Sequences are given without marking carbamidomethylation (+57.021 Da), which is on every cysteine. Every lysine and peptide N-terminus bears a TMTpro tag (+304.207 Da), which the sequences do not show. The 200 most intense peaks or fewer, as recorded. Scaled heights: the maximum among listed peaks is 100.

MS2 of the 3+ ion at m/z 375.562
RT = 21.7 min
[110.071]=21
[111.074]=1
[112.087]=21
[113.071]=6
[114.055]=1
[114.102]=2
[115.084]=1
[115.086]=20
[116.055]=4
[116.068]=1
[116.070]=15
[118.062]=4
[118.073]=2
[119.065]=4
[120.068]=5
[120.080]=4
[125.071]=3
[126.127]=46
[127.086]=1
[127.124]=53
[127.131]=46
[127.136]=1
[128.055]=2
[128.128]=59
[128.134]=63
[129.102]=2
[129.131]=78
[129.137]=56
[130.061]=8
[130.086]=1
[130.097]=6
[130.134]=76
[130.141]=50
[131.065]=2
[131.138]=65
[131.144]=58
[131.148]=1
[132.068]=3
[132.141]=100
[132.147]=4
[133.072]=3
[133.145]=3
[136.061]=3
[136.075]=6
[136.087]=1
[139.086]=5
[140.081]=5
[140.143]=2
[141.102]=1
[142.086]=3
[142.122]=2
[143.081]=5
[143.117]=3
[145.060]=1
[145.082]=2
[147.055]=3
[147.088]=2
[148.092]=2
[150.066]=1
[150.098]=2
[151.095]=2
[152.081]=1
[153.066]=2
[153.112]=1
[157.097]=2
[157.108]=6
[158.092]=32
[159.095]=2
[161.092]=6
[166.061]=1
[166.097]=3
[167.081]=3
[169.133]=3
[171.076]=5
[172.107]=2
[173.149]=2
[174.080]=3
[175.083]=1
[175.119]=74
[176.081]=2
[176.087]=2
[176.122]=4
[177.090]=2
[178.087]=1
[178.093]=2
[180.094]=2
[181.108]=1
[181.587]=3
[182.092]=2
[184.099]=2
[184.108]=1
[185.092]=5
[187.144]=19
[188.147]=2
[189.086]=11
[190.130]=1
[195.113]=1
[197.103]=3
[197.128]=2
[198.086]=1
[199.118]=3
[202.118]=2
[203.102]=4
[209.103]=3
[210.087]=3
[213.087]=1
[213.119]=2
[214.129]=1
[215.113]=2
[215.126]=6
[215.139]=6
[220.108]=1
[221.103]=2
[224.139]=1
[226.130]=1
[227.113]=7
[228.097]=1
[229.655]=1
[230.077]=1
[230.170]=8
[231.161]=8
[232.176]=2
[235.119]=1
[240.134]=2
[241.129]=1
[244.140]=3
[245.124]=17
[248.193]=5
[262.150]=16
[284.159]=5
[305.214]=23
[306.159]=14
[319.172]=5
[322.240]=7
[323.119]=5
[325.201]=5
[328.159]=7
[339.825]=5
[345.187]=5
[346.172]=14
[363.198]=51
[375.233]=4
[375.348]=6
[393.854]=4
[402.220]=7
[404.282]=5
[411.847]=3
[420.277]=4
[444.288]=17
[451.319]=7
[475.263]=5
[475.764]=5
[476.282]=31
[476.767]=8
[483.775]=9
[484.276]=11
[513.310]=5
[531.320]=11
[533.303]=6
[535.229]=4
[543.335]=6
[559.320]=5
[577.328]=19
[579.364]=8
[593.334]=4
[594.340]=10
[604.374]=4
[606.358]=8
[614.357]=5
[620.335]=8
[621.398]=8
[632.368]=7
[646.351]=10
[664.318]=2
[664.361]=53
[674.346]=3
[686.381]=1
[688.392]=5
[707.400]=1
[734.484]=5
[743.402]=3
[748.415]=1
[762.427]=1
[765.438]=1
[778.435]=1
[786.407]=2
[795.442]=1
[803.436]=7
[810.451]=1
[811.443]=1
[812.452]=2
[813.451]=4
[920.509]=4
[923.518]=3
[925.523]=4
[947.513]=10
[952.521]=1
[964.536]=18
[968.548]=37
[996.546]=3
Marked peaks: 175.119 y1 +R, 262.150 y2 +S, 363.198 y3 +T, 476.282 y4 +I, 577.328 y5 +T, 664.361 y6 +S, 231.161 b1^2+ +R, 325.201 b3^2+ +ST, 157.108 y1-H2O, 158.092 y1-NH3, 244.140 y2-H2O, 245.124 y2-NH3, 345.187 y3-H2O, 346.172 y3-NH3, 559.320 y5-H2O, 646.351 y6-H2O, 531.320 b2-NH3, 632.368 b3-NH3, 621.398 a3, 112.087 imm(R-NH3), 305.214 cleaved tag, 126.127 reporter ion, 127.124 reporter ion, 127.131 reporter ion, 127.136 reporter ion, 128.128 reporter ion, 128.134 reporter ion, 129.131 reporter ion, 129.137 reporter ion, 130.134 reporter ion, 130.141 reporter ion, 131.138 reporter ion, 131.144 reporter ion, 131.148 reporter ion, 132.141 reporter ion, 132.147 reporter ion, 133.145 reporter ion, 159.095 y1-NH3 iso1, 176.122 y1 iso1
Putative IDs: {"RSTITSR": "good, 90%", "RSTLTSR": "speculative, 10%"}
Molecular formula: C40[13C]7H86N14[15N]2O15; Matched intensity: 63%

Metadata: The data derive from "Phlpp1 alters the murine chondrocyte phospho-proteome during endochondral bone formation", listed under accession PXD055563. Organism of origin: Mus musculus. Conditions of this sample: material: chondrocytes; extract: phosphopeptide enriched (Fe-NTA); fraction: 11. Proteins were digested with trypsin. The measurements were made on Orbitrap Fusion Lumos.